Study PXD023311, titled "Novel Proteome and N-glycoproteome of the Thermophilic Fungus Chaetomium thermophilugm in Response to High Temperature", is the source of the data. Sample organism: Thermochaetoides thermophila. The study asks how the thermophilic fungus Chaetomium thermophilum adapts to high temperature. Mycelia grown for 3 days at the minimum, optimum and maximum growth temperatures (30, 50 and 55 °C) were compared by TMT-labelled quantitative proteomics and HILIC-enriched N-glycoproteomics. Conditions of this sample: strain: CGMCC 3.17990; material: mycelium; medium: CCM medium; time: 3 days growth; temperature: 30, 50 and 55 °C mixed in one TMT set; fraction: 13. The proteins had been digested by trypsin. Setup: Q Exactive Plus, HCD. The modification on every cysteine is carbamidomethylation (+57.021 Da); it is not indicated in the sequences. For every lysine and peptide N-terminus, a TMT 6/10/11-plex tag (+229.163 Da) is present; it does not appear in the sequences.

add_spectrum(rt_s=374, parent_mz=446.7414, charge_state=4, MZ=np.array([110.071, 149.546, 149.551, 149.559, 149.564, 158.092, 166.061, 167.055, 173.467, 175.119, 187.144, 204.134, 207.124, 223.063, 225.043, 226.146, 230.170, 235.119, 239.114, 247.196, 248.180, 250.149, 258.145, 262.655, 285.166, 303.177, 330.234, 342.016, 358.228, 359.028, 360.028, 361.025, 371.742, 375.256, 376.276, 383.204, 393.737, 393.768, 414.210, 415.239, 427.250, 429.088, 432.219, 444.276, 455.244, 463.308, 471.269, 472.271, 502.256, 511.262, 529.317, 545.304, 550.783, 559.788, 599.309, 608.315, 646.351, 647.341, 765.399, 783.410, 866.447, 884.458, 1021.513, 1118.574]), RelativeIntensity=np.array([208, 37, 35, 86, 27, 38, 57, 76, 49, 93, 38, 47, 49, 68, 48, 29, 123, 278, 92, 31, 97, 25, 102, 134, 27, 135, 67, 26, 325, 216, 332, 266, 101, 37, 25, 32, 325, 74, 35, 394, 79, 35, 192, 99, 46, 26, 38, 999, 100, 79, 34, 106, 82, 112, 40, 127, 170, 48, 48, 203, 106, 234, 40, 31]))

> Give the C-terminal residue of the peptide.
R, arginine.

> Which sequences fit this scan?
1. QNPPPHTHTLEAGR (firm, 99%)

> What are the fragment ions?
* 110.071 = H immonium
* 158.092 = y1-NH3
* 175.119 = y1
* 207.124 = int(PH-CO)
* 230.170 = whole tag
* 235.119 = int(PH)
* 239.114 = int(HT)
* 285.166 = y3-H2O
* 303.177 = y3
* 330.234 = a1
* 358.228 = b1
* 383.204 = y7-H2O(2+)
* 414.210 = y4-H2O
* 432.219 = y4
* 444.276 = a2
* 455.244 = b2-NH3
* 472.271 = b2
* 502.256 = y9-H2O(2+)
* 511.262 = y9(2+)
* 545.304 = y5
* 550.783 = y10-H2O(2+)
* 559.788 = y10(2+)
* 599.309 = y11-H2O(2+)
* 608.315 = y11(2+)
* 646.351 = y6
* 765.399 = y7-H2O
* 783.410 = y7
* 866.447 = y8-H2O
* 884.458 = y8
* 1021.513 = y9
* 1118.574 = y10

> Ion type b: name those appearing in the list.
b1 and b2.